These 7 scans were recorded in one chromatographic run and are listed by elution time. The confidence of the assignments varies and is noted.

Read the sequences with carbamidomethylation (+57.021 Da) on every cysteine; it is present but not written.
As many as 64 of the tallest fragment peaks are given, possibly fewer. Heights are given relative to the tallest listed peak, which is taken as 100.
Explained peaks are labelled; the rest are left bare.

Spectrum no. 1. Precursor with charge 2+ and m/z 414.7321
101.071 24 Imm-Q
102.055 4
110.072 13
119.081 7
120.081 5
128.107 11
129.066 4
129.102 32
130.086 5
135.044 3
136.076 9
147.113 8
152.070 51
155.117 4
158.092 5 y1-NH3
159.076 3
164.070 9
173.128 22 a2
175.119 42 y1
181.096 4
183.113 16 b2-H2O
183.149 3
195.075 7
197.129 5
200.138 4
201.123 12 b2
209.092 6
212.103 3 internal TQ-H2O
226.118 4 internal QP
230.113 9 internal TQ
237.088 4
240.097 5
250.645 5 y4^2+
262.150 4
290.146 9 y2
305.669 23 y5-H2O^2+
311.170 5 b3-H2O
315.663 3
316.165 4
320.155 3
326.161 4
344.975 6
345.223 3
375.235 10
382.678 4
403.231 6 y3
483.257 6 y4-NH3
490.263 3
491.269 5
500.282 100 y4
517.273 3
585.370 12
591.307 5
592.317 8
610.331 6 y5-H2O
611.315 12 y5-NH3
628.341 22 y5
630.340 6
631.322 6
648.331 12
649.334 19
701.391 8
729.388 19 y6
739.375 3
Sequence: VTQPLDR
Posterior probability: 98%
PTMs: none | Elemental formula: C35H61N11O12 | Theoretical neutral mass: 827.4501 Da | Matched intensity: 51% | Bonds covered: 6 of 6 | Species: Mus musculus | Precursor neutral mass: 827.450 Da

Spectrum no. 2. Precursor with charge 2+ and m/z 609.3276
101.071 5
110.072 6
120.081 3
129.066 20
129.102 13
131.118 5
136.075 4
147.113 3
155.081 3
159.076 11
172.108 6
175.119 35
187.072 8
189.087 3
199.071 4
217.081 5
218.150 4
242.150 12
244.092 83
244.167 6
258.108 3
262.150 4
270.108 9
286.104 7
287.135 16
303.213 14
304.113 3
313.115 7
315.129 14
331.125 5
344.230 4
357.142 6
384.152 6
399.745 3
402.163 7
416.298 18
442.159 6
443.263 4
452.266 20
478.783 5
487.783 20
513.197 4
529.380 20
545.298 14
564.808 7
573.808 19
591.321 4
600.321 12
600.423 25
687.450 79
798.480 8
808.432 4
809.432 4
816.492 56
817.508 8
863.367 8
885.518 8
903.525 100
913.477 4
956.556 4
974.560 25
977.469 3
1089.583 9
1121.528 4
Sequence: no reliable match
Precursor neutral mass: 1216.641 Da

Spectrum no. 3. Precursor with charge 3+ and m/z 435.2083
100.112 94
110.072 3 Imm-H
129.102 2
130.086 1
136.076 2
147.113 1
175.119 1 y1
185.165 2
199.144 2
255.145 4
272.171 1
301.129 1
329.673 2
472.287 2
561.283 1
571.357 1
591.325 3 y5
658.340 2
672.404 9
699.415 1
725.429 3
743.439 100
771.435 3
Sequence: GM[+15.9949]EEHIPTAFR
Posterior probability: 45%
Precursor neutral mass: 1302.603 Da

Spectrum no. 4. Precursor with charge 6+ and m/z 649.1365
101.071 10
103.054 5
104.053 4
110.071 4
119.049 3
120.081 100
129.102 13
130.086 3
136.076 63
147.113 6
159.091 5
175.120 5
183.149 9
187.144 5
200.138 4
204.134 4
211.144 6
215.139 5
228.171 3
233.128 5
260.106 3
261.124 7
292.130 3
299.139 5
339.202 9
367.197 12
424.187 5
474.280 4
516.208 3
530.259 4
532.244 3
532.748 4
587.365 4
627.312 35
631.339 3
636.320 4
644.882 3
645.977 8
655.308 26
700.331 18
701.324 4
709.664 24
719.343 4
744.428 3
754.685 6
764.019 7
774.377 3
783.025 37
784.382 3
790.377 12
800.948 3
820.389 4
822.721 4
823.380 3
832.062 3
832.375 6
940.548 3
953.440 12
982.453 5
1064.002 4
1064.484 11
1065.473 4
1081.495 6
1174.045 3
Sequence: no reliable match
Precursor neutral mass: 3888.775 Da

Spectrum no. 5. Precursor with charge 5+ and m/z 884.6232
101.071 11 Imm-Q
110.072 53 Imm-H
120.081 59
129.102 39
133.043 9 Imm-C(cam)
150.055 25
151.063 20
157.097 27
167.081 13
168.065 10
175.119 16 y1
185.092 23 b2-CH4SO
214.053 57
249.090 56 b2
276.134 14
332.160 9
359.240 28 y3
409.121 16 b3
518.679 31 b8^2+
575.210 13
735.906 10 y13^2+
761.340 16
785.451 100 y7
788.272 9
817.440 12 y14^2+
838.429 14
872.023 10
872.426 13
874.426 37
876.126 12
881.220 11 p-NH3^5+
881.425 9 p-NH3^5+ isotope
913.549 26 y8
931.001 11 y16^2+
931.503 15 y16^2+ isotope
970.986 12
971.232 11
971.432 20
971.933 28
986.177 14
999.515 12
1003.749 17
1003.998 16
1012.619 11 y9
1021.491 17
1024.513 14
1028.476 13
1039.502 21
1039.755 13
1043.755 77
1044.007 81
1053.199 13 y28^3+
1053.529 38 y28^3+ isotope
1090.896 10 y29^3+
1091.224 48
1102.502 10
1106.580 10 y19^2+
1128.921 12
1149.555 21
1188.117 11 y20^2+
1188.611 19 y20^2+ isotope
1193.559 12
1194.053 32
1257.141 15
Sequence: TM[+15.9949]CMETEHILSDGSSVLHYDVHNLYGWSQVKPTLDALR
Posterior probability: 90%
PTMs: oxidation on M2 | Elemental formula: C192H296N52O62S3 | Theoretical neutral mass: 4418.0770 Da | Matched intensity: 38% | Bonds covered: 15 of 37 | Species: Mus musculus | Precursor neutral mass: 4418.080 Da
Probably co-isolated: FRCPEALFQPSFLGMESCGIHETTFNSIMK (4+), giving b6 761.34, b7 874.43, b8 1021.49, b9 1149.56

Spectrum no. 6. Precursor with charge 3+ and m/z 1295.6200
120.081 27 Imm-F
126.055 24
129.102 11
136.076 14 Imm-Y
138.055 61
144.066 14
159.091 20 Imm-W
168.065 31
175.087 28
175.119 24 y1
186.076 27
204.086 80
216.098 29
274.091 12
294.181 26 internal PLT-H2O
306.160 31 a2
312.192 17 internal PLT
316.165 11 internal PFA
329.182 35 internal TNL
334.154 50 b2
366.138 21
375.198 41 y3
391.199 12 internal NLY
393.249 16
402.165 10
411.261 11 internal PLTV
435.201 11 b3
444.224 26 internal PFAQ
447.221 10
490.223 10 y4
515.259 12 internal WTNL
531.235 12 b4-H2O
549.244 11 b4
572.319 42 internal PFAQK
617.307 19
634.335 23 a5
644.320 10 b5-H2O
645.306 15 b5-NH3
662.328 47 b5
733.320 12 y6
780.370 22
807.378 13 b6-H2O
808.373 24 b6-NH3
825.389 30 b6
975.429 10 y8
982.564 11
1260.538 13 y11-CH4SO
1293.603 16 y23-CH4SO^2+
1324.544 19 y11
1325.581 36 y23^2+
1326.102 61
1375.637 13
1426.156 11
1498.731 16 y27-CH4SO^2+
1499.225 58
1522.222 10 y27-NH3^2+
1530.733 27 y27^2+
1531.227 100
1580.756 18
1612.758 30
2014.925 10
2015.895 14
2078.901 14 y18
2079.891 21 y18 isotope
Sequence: FWTNLYPLTVPFAQKPNIDVTDAMM[+15.9949]NQGWDAER
Posterior probability: 55%
Also possible: FWTNLYPLTVPFAQKPNIDVTDAM[+15.9949]MNQGWDAER, probability 35%
Species: Mus musculus | Precursor neutral mass: 3883.838 Da

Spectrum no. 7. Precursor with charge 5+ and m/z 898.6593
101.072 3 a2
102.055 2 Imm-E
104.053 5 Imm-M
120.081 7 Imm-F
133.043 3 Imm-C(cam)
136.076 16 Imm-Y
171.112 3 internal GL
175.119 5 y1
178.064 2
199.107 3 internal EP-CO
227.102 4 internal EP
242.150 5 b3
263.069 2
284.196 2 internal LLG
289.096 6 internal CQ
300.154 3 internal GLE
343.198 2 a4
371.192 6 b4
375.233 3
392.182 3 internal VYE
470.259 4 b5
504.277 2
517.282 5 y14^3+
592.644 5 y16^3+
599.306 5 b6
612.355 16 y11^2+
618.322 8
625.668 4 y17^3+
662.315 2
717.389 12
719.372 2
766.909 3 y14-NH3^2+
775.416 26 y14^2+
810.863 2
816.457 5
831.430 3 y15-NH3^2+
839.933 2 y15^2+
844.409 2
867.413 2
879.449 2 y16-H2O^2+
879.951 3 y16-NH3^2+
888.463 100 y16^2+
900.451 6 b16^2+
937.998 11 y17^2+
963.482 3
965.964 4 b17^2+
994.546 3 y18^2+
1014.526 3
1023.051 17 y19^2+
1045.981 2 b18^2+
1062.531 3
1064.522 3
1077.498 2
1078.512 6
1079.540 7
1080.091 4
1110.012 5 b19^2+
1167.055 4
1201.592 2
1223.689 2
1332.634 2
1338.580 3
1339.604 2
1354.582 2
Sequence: AGLEVEPFESVHVYELMCQLLGIVPEPNDGNPGILRPMLR
Posterior probability: 90%
PTMs: only the fixed ones | Elemental formula: C200H318N52O59S3 | Theoretical neutral mass: 4488.2644 Da | Matched intensity: 76% | Bonds covered: 16 of 39 | Species: Mus musculus | Precursor neutral mass: 4488.260 Da
Probably co-isolated: APVTYDALM[+15.9949]DMEYLDMVVNESLR (3+), giving y3 375.23, y4 504.28, y5 618.32, y6 717.39, y7 816.46

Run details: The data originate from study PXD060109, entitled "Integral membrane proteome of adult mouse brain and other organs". Sample species: Mus musculus. The digesting enzyme was trypsin.